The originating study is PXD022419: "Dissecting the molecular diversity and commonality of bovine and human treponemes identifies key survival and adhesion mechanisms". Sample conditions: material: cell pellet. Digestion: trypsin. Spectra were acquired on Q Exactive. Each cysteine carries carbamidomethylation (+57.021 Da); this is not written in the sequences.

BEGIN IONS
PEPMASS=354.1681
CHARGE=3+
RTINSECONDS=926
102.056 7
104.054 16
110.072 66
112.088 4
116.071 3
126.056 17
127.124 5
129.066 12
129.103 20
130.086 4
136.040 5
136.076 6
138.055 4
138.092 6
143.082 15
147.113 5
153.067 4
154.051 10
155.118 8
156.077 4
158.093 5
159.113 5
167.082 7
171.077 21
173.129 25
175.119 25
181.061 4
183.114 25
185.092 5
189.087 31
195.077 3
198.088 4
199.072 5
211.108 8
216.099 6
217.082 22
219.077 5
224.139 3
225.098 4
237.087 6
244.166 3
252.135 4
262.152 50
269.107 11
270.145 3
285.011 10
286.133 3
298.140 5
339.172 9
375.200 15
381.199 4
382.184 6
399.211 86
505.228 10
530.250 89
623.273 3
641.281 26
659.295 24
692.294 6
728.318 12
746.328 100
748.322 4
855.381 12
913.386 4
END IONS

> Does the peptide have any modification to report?
None.

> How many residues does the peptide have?
It has 9 residues.

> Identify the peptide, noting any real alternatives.
NTVSEMHSR, near certain, 99%

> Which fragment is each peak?
immonium E (102.06); immonium M (104.05); immonium H (110.07); immonium R-NH3 (112.09); y1-NH3+ (158.09); y1+ (175.12); internal-SE-CO (189.09); b2-H2O+ (198.09); b2-NH3+ (199.07); b2+ (216.10); internal-SE (217.08); internal-HS (225.10); y2+ (262.15); internal-MH (269.11); b3-NH3+ (298.14); y3-H2O+ (381.20); y3-NH3+ (382.18); y3+ (399.21); y4+ (530.25); y5-H2O+ (641.28); y5+ (659.30); y6-H2O+ (728.32); y6+ (746.33)

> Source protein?
Fe-S cluster assembly protein SufB (sufB, A0A0B7GT40, Treponema phagedenis), residues 365 to 373 (not unique: other genes encoding it, 1).

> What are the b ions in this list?
b2.